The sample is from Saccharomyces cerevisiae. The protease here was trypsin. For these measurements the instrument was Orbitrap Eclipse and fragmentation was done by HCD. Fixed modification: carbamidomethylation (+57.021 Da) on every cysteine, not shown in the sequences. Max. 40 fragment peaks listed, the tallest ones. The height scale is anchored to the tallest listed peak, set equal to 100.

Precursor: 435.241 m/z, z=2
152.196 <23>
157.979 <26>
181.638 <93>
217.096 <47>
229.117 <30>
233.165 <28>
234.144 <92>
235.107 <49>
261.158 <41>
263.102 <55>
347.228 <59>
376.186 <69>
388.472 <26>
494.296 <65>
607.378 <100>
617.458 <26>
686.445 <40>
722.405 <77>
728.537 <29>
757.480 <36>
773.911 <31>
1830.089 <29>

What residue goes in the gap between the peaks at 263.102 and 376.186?
The gap is 113.084, which matches leucine or isoleucine (L/I), residue mass 113.084.

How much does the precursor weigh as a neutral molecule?
Taking the proton mass 1.00728 off the m/z and then multiplying by 2 gives 868.467 Da.

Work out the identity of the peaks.
234.14 = y2, 347.23 = y3, 494.30 = y4, 607.38 = y5, 722.41 = y6, 263.10 = b2, 376.19 = b3, 235.11 = a2, 229.12 = int(DL), 233.17 = int(LF-CO), 261.16 = int(LF)

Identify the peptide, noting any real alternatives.
FDLFLSK
Probability correct: 99%